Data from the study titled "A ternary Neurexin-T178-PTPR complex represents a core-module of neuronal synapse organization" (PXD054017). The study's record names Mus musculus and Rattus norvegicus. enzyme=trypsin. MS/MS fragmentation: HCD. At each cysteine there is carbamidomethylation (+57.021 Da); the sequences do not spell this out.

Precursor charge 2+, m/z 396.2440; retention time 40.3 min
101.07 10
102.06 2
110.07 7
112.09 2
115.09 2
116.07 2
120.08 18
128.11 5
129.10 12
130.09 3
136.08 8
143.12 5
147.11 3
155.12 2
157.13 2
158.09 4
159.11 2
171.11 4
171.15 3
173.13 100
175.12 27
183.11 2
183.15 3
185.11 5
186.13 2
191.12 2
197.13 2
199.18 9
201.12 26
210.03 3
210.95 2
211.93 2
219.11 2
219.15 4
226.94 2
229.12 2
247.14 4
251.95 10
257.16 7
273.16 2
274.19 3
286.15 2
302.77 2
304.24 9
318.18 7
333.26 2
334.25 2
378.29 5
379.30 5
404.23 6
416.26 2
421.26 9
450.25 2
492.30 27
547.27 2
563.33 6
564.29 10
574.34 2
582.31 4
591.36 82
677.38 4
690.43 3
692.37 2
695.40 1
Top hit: TVVAFVR 99%
Monoisotopic mass: 790.4701 Da
Error: +4.2 ppm
Intensity explained: 67%
Bonds covered: 6 of 6
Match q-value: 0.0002
Precursor neutral mass: 790.473 Da
Peak assignments:
101.07 10 ?
102.06 2 ?
110.07 7 ?
112.09 2 imm. R-NH3
115.09 2 ?
116.07 2 ?
120.08 18 imm. F
128.11 5 ?
129.10 12 ?
130.09 3 ?
136.08 8 ?
143.12 5 internal-VA-CO
147.11 3 ?
155.12 2 ?
157.13 2 ?
158.09 4 y(1)-NH3
159.11 2 ?
171.11 4 internal-VA
171.15 3 ?
173.13 100 a(2)
175.12 27 y(1)
183.11 2 b(2)-H2O
183.15 3 ?
185.11 5 ?
186.13 2 ?
191.12 2 internal-AF-CO
197.13 2 ?
199.18 9 ?
201.12 26 b(2)
210.03 3 ?
210.95 2 ?
211.93 2 ?
219.11 2 internal-AF
219.15 4 internal-FV-CO
226.94 2 ?
229.12 2 ?
247.14 4 internal-FV
251.95 10 ?
257.16 7 y(2)-NH3
273.16 2 ?
274.19 3 y(2)
286.15 2 ?
302.77 2 ?
304.24 9 ?
318.18 7 internal-VAF
333.26 2 ?
334.25 2 ?
378.29 5 ?
379.30 5 ?
404.23 6 y(3)-NH3
416.26 2 ?
421.26 9 y(3)
450.25 2 ?
492.30 27 y(4)
547.27 2 ?
563.33 6 ?
564.29 10 ?
574.34 2 y(5)-NH3
582.31 4 ?
591.36 82 y(5)
677.38 4 ?
690.43 3 y(6)
692.37 2 ?
695.40 1 ?